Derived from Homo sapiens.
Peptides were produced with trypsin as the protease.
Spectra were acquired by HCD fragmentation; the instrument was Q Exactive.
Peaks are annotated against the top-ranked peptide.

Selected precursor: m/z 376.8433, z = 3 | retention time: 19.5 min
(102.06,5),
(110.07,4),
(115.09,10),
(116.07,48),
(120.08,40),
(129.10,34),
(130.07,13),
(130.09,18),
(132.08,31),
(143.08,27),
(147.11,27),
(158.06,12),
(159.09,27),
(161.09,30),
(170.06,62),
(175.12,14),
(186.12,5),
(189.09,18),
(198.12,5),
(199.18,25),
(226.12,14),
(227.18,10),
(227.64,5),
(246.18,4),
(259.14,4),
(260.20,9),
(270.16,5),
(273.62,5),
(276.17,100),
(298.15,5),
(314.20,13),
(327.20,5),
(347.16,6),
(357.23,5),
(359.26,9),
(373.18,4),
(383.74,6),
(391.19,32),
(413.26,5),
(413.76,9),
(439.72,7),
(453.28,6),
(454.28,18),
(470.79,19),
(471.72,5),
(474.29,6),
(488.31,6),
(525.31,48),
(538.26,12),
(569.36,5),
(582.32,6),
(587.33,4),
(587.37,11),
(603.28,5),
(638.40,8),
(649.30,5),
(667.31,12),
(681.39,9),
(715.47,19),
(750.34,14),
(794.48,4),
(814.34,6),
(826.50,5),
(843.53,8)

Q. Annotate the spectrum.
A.
- 175.12: y1
- 276.17: y2
- 391.19: y3
- 538.26: y4
- 667.31: y5
- 814.34: y6
- 471.72: y7 2+
- 259.14: y2-NH3
- 373.18: y3-H2O
- 649.30: y5-H2O
- 750.34: y6-CH4SO
- 439.72: y7-CH4SO 2+
- 298.15: b2-NH3
- 102.06: immonium E
- 120.08: immonium F
- 159.09: immonium W

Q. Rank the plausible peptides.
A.
- WKM[Oxidation]EFDTR, 0.99
Likely interfering peptide: STPQKLDVIK, 3+, precursor 376.89. Ions: y1 147.11, b2 189.09, y2 260.20, y3 359.26, y4 474.29, y5 587.37, y6 715.47, y7 843.53